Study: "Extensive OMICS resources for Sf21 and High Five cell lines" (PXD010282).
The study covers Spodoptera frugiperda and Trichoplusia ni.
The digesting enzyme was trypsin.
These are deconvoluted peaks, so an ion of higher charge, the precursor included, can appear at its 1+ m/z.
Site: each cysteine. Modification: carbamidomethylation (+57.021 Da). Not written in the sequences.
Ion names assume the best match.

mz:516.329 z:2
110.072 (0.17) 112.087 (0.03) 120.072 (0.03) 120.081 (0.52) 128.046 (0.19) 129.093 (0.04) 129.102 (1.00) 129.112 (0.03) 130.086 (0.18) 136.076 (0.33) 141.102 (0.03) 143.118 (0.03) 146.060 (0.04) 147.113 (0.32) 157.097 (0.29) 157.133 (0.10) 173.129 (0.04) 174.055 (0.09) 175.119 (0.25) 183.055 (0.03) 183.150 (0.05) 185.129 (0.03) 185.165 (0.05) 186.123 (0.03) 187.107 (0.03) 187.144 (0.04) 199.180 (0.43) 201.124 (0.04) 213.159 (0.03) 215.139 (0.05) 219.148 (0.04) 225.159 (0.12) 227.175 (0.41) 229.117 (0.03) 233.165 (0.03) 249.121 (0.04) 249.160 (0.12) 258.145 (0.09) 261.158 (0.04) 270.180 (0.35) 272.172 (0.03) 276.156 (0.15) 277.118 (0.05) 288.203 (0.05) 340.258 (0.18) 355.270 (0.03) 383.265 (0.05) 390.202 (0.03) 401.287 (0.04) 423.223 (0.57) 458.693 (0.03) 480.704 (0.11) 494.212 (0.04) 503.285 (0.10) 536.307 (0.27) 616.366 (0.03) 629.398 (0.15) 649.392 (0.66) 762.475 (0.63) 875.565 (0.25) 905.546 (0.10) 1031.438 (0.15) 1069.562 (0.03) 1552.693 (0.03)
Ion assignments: 147.113 (y_1) | 276.156 (y_2) | 423.223 (y_3) | 536.307 (y_4) | 649.392 (y_5) | 762.475 (y_6) | 875.565 (y_7) | 157.097 (b_2) | 270.180 (b_3) | 383.265 (b_4) | 130.086 (y_1-NH3) | 258.145 (y_2-H2O) | 129.102 (a_2) | 355.270 (a_4) | 185.165 (internal VI-CO) | 199.180 (internal IL-CO) | 213.159 (internal VI) | 227.175 (internal IL) | 233.165 (internal IF-CO) | 249.121 (internal FE-CO) | 261.158 (internal IF) | 277.118 (internal FE) | 340.258 (internal ILL) | 390.202 (internal IFE) | 503.285 (internal LIFE) | 120.081 (imm. F)
Peptide: GVILLIFEK - confident, 99%
Mods: none; Chemical formula: C51H86N10O12; Monoisotopic mass: 1030.6427 Da; Matched intensity: 71%; Cleavages seen: 7 of 8; Protein match: Eukaryotic translation initiation factor 4 gamma 2 (SFRICE_015756, A0A2H1WB92); Residues whose order the peaks leave open: G1-V2